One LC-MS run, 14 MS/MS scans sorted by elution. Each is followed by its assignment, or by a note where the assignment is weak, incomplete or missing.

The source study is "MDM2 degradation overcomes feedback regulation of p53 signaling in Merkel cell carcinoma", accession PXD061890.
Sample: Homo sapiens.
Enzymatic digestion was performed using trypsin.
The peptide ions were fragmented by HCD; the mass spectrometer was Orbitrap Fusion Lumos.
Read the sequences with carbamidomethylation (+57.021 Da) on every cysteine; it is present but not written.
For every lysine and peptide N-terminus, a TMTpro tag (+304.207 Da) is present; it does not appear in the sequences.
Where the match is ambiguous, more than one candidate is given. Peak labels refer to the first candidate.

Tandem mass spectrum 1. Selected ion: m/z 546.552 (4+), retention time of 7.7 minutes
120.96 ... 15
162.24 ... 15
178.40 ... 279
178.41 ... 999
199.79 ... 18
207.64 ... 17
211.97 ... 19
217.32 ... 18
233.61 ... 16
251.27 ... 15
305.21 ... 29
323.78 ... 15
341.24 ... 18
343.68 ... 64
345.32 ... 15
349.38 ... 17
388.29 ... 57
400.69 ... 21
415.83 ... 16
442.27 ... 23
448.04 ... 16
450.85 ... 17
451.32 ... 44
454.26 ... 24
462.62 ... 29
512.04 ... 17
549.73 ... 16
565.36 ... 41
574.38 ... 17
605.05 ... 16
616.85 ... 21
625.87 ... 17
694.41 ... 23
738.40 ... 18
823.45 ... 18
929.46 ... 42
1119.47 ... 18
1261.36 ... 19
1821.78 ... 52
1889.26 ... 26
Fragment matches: 343.68 = b3^2, 451.32 = y1, 565.36 = y2, 305.21 = intact tag, 454.26 = b6^3, 694.41 = y3, 442.27 = b1, 616.85 = b5^2, 400.69 = b4^2, 823.45 = y4
What it could be:
1. HEDNKQEENK (confidence 90%)
Elemental formula: C74[13C]21H154N20[15N]6O31
Matched intensity: 14%
Source protein: Filaggrin (FLG, P20930)

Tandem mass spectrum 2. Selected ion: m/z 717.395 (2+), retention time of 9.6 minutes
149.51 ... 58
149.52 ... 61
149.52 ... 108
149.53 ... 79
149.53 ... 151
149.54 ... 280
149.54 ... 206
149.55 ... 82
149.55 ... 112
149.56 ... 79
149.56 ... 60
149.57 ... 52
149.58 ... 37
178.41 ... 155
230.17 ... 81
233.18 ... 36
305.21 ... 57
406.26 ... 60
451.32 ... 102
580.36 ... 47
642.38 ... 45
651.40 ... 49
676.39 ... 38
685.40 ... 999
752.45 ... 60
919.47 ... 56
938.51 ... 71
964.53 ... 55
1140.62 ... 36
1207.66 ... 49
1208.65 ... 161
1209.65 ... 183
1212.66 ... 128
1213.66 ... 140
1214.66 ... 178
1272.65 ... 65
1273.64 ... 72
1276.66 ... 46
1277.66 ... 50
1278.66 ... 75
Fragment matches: 685.40 = parent-64^2, 451.32 = y1, 752.45 = y4, 406.26 = b1, 305.21 = intact tag, 919.47 = b6-64, 964.53 = y6-64, 651.40 = y3, 580.36 = y2
What it could be:
1. TM[Oxidation]ETAEK (confidence 90%)
Elemental formula: C48[13C]14H106N10[15N]4O21S
Matched intensity: 33%
Source protein: SURP and G-patch domain-containing protein 2 (SUGP2, Q8IX01)

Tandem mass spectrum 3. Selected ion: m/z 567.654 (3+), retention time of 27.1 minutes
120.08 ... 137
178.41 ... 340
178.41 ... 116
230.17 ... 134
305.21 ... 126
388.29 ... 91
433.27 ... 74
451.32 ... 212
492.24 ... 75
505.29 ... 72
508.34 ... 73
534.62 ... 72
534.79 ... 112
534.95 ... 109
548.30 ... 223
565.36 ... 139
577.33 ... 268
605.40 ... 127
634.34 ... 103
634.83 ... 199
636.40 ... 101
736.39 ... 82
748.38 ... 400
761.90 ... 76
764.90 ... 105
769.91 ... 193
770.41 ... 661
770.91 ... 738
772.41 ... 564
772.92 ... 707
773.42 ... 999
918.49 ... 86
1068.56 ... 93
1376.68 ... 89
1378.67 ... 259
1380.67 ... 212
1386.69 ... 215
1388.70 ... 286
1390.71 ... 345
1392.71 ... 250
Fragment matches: 748.38 = b4, 451.32 = y1, 565.36 = y2, 120.08 = imm F, 305.21 = intact tag, 634.34 = b3, 636.40 = y3, 918.49 = b6, 505.29 = b2
What it could be:
1. EAENVAFANK (confidence 90%)
Elemental formula: C63[13C]14H123N15[15N]4O23
Matched intensity: 15%
Source protein: E3 ubiquitin-protein ligase RNF213 (RNF213, Q63HN8)

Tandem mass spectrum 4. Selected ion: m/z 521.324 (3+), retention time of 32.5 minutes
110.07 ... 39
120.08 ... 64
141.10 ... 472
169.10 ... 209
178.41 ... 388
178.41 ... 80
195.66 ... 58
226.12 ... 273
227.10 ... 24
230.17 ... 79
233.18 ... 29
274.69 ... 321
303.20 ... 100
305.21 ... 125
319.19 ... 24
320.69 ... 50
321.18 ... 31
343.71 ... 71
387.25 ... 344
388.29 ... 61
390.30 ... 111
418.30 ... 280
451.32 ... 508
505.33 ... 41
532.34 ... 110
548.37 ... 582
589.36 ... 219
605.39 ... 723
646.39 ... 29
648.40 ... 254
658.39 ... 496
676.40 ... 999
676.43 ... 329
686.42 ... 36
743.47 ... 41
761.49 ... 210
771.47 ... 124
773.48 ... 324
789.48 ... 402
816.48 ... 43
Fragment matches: 676.40 = b4, 605.39 = y3, 548.37 = y2, 451.32 = y1, 658.39 = b4-18, 141.10 = int PA-28, 789.48 = b5, 387.25 = y5^2, 676.43 = y4, 773.48 = y5, 274.69 = y2^2, 418.30 = b1, 226.12 = int PAG, 648.40 = a4, 589.36 = b3, 761.49 = a5, 169.10 = int PA, 305.21 = intact tag, 771.47 = b5-18, 390.30 = a1, 532.34 = b2, 303.20 = y3^2
What it could be:
1. INGSIPAGPK (confidence 99%)
Elemental formula: C58[13C]14H122N14[15N]4O19
Matched intensity: 86%
Source protein: NAD-dependent protein deacylase sirtuin-6 (SIRT6, Q8N6T7)

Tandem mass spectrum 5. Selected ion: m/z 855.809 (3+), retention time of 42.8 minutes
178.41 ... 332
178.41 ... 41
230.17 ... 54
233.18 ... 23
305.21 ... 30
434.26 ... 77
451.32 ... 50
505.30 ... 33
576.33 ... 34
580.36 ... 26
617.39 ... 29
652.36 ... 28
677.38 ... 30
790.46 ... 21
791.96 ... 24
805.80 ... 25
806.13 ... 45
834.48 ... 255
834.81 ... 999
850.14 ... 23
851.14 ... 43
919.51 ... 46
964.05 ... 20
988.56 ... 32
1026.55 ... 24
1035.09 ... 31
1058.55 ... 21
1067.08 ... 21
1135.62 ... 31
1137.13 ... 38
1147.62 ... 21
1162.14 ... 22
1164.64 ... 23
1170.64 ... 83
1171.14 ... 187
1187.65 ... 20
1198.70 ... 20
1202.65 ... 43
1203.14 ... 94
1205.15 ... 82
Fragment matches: 834.48 = parent-64^3, 434.26 = b1, 451.32 = y1, 919.51 = b6, 576.33 = b3, 505.30 = b2, 988.56 = y6-64, 677.38 = b4, 305.21 = intact tag, 652.36 = b9^2, 580.36 = y2, 850.14 = parent-17^3, 790.46 = b5, 1147.62 = b8, 1198.70 = y8-64
What it could be:
1. EAATLEVERPLPM[Oxidation]EVEK (confidence 90%)
Elemental formula: C100[13C]14H191N23[15N]4O36S
Matched intensity: 24%
Source protein: Hepatoma-derived growth factor (HDGF, P51858)

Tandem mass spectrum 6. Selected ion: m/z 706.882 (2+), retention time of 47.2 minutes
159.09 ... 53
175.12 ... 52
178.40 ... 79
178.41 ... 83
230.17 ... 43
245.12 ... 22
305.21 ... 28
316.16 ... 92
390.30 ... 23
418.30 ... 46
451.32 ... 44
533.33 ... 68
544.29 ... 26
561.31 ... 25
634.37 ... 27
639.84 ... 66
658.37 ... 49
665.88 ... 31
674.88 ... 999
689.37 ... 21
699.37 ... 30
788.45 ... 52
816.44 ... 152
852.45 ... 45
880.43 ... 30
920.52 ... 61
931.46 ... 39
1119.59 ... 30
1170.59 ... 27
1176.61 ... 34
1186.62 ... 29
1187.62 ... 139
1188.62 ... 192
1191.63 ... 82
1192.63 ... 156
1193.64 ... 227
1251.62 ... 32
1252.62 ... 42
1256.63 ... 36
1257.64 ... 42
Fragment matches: 674.88 = parent-64^2, 816.44 = y7-64, 533.33 = b2, 159.09 = imm W, 788.45 = b5-64, 175.12 = y1, 418.30 = b1, 852.45 = b5, 931.46 = y8-64, 880.43 = y7, 305.21 = intact tag, 634.37 = b3, 544.29 = y4-17, 561.31 = y4, 390.30 = a1, 245.12 = y2-17
What it could be:
1. LDTAM[Oxidation]WLSR (confidence 90%)
Elemental formula: C56[13C]7H102N14[15N]2O18S
Matched intensity: 50%
Source protein: Transmembrane protein 33 (TMEM33, P57088)

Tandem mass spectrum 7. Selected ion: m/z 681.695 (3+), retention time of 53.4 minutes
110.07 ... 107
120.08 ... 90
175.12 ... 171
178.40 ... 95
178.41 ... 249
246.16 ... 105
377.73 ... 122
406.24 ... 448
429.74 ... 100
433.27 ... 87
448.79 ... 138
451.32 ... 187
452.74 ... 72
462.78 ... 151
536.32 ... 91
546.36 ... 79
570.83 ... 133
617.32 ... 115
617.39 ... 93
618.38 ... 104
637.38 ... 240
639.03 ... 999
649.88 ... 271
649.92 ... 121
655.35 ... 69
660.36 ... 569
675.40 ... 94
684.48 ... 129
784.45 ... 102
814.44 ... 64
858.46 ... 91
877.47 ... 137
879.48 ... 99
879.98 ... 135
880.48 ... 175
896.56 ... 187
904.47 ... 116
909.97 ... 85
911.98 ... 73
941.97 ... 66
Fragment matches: 660.36 = parent-64^3, 896.56 = y8, 175.12 = y1, 448.79 = y8^2, 684.48 = y6, 617.32 = b3-64
What it could be:
1. NM[Oxidation]DYM[Oxidation]RPDIVALLR (confidence 60%)

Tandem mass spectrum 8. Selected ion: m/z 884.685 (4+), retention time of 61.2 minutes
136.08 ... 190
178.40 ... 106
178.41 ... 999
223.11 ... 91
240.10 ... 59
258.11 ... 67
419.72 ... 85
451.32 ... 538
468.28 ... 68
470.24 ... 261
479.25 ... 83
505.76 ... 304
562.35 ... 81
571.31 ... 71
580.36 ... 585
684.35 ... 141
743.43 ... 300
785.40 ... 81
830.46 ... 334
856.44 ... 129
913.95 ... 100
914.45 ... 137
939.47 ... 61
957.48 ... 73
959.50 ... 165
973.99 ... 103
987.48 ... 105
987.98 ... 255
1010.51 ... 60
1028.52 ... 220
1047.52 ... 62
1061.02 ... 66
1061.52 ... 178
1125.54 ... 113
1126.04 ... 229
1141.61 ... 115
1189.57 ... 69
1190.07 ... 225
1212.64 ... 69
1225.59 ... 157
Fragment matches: 580.36 = y2, 451.32 = y1, 830.46 = y4, 743.43 = y3, 1126.04 = b17^2 13C, 1028.52 = b7, 136.08 = imm Y, 959.50 = y5, 684.35 = b3, 914.45 = b14^2 13C, 856.44 = b5, 1141.61 = b8, 1125.54 = b17^2, 987.48 = b15^2, 913.95 = b14^2, 785.40 = b4, 562.35 = y2-18, 957.48 = b6, 1212.64 = b9, 1189.57 = b18^2, 468.28 = b1, 258.11 = int EQ, 1061.02 = b16^2, 939.47 = b6-18, 1010.51 = b7-18, 240.10 = int EQ-18
What it could be:
1. YSETATAIAYEQHGFFEQAQESYEK (confidence 99%)
Elemental formula: C147[13C]14H233N33[15N]4O52
Matched intensity: 58%
Source protein: Transformation/transcription domain-associated protein (TRRAP, Q9Y4A5)

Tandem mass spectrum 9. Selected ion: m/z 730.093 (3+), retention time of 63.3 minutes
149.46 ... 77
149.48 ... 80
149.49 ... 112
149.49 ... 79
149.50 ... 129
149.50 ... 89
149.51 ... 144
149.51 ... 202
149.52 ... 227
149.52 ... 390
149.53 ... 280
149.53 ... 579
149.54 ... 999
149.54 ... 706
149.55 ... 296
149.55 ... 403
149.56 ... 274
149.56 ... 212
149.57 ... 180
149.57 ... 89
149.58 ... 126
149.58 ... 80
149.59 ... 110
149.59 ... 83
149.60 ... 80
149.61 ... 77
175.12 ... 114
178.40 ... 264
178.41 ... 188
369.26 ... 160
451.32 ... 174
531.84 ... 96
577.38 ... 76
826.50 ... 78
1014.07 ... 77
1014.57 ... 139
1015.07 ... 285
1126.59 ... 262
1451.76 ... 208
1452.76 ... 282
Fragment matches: 1452.76 = y12 13C, 1126.59 = y9, 1451.76 = y12, 369.26 = b1^2, 175.12 = y1, 531.84 = b4^2
What it could be:
1. KPLDGEYFTLQIR (confidence 90%)
Elemental formula: C89[13C]14H164N20[15N]4O27
Matched intensity: 13%
Source protein: Cellular tumor antigen p53 (TP53, P04637)

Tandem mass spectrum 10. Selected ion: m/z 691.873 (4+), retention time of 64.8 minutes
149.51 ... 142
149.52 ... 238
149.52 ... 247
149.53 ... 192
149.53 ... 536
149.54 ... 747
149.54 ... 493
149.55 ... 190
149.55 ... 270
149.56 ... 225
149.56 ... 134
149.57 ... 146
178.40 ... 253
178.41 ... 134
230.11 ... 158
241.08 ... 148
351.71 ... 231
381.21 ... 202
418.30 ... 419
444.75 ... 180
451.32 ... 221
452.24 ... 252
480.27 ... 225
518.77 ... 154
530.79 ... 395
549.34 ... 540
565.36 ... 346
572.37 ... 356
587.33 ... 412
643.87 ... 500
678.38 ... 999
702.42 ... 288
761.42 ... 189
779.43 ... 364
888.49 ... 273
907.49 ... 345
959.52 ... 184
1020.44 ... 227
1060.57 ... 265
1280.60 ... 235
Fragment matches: 678.38 = b3, 549.34 = b2, 643.87 = y9^2, 418.30 = b1, 587.33 = y8^2, 530.79 = y7^2, 779.43 = b4, 565.36 = y2, 907.49 = b5, 702.42 = y3, 888.49 = y5, 1060.57 = y7, 1280.60 = b8, 351.71 = y3^2, 480.27 = y6^2, 451.32 = y1, 761.42 = b4-18, 959.52 = y6, 444.75 = y5^2, 230.11 = int TQ
What it could be:
1. LMETQEEDVVLLTAGEHNK (confidence 99%)
Elemental formula: C107[13C]14H200N26[15N]4O40S
Matched intensity: 56%
Source protein: Aspartate--tRNA ligase, mitochondrial (DARS2, Q6PI48)

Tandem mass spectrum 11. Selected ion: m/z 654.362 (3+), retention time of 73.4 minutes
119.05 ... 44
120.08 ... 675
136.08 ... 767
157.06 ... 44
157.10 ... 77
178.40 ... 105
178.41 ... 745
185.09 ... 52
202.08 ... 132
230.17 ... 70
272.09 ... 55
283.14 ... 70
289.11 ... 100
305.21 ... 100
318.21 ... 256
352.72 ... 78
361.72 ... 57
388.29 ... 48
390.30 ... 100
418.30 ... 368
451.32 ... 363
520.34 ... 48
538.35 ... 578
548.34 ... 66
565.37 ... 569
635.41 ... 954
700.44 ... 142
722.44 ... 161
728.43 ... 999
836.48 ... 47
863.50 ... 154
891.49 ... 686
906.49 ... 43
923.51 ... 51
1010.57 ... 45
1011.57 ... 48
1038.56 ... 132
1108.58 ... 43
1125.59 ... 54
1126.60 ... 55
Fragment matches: 728.43 = b3, 635.41 = y3, 136.08 = imm Y, 891.49 = b4, 120.08 = imm F, 538.35 = y2, 565.37 = b2, 418.30 = b1, 451.32 = y1, 318.21 = y3^2, 722.44 = y4, 863.50 = a4, 700.44 = a3, 202.08 = int SN, 1038.56 = b5, 390.30 = a1, 305.21 = intact tag, 289.11 = int SNS, 352.72 = y4-18^2, 157.10 = int SP-28, 361.72 = y4^2, 1126.60 = b6 13C, 1125.59 = b6, 185.09 = int SP, 923.51 = y6, 520.34 = y2-18, 1011.57 = a5 13C, 836.48 = y5, 1010.57 = a5, 906.49 = y6-17
What it could be:
1. IFYYFSNSPSK (confidence 99%)
Elemental formula: C82[13C]14H139N15[15N]4O24
Matched intensity: 86%
Source protein: Retinoblastoma-like protein 2 (RBL2, Q08999)

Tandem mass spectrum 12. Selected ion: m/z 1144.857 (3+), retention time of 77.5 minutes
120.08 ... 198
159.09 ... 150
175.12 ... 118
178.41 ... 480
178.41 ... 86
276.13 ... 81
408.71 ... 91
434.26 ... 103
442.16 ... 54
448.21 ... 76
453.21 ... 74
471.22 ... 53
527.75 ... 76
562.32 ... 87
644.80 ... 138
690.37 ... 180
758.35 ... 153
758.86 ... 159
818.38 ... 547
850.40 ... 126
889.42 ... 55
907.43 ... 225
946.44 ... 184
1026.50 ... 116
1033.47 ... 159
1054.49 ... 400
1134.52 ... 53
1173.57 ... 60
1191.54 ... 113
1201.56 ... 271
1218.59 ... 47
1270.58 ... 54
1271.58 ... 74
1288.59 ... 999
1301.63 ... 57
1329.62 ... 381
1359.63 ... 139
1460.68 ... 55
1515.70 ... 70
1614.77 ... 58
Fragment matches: 1288.59 = y13, 818.38 = y7, 1054.49 = b6, 1329.62 = b8, 1201.56 = b7, 907.43 = b5, 120.08 = imm F, 946.44 = y9, 690.37 = b3, 1033.47 = y10, 159.09 = imm W, 1359.63 = y14, 644.80 = y13^2, 850.40 = b4, 175.12 = y1, 1026.50 = a6, 1191.54 = y12, 434.26 = b1, 562.32 = b2, 276.13 = int FQ, 448.21 = y4, 1271.58 = y13-18 13C, 1515.70 = b9, 1173.57 = a7, 1614.77 = b10, 1301.63 = a8, 1460.68 = y15, 889.42 = y8, 1270.58 = y13-18, 1134.52 = y11, 471.22 = int PGTSGA
What it could be:
1. EQQCGFFQWVDENTAPGTSGAPSWTGDR (confidence 99%)
Elemental formula: C143[13C]7H215N39[15N]2O50S
Matched intensity: 82%
Source protein: DNA topoisomerase 3-alpha (TOP3A, Q13472)

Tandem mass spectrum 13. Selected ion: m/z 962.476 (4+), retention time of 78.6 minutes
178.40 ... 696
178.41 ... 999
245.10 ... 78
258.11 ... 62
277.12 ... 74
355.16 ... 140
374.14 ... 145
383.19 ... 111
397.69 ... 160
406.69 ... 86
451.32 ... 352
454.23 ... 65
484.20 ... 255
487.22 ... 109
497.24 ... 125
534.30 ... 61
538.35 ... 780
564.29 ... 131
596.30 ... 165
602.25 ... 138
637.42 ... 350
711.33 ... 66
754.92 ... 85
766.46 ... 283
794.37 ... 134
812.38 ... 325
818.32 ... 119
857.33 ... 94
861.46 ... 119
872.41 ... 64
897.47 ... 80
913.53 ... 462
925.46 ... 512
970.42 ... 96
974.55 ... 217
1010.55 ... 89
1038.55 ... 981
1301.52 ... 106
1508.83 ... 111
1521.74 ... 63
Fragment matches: 1038.55 = b7, 538.35 = y2, 925.46 = b6, 913.53 = y5, 451.32 = y1, 637.42 = y3, 812.38 = b5, 766.46 = y4, 484.20 = int PEQE, 974.55 = b7-64, 596.30 = int PGVENV, 374.14 = int EPM[Oxidation], 355.16 = int PEQ, 602.25 = int PM[Oxidation]EID, 794.37 = b5-18, 564.29 = b3, 497.24 = int PGVEN, 861.46 = b6-64, 1508.83 = y11, 383.19 = int EPGV, 487.22 = int PM[Oxidation]EI, 1010.55 = a7, 754.92 = y11^2, 897.47 = a6, 245.10 = int PM[Oxidation], 277.12 = int FE, 711.33 = b4, 1521.74 = b11, 258.11 = int EQ
What it could be:
1. SGDM[Oxidation]TLIPEQEPM[Oxidation]EIDSEPGVENVFEVSK (confidence 90%)
Elemental formula: C153[13C]14H266N34[15N]4O60S2
Matched intensity: 72%
Source protein: Biorientation of chromosomes in cell division protein 1-like 1 (BOD1L1, Q8NFC6)

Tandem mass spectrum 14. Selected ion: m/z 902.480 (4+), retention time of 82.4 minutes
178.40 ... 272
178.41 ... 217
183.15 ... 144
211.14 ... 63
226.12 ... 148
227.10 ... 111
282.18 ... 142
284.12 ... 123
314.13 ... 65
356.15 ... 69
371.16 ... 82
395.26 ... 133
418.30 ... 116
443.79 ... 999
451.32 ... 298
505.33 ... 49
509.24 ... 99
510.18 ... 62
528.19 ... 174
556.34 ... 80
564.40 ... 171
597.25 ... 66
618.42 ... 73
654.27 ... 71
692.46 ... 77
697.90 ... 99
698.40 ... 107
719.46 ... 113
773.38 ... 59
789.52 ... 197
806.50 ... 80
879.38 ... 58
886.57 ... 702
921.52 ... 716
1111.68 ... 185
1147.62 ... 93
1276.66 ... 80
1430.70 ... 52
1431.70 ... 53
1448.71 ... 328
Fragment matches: 443.79 = y5^2, 921.52 = b6, 886.57 = y5, 1448.71 = b11, 451.32 = y1, 789.52 = y4, 1111.68 = y7, 528.19 = int PEEGD, 564.40 = y2, 226.12 = int PQ, 183.15 = int PL-28, 282.18 = int PLA, 395.26 = y4^2, 284.12 = int GPE, 418.30 = b1, 719.46 = b4, 227.10 = int PE, 698.40 = y10^2 13C, 509.24 = int PGEPQ, 697.90 = y10^2, 1147.62 = b8, 371.16 = int GPES, 1276.66 = b9, 556.34 = y7^2, 806.50 = b5, 692.46 = y3, 618.42 = b3, 356.15 = int PEE, 597.25 = int PESPGE, 314.13 = int PES, 211.14 = int PL, 1431.70 = b11-18 13C, 1430.70 = b11-18, 505.33 = b2
What it could be:
1. LSLTSDPEEGDPLALGPESPGEPQPPQLK (confidence 99%)
Elemental formula: C147[13C]14H258N34[15N]4O54
Matched intensity: 89%
Source protein: FK506-binding protein 15 (FKBP15, Q5T1M5)